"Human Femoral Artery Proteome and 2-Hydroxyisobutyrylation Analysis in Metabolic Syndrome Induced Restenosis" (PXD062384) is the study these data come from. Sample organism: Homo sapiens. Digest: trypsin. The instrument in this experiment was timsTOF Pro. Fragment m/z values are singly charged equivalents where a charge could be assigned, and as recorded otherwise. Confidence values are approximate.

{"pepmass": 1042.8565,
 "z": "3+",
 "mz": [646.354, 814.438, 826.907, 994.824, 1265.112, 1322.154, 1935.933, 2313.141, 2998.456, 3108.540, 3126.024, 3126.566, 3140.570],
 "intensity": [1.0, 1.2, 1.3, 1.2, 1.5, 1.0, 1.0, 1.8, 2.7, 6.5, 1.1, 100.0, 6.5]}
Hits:
- KVADALTN(+0.98)AVAHVDDMPN(+0.98)ALSALSDLHAHK | 60%
Neutral mass: 3125.548 Da
Explained peaks: prec (3126.566); y29 (2998.456); y22 (2313.141); y24(2+) (1265.112); b16(2+) (826.907); b8 (814.438); b13(2+) (646.354); b19 (1935.933)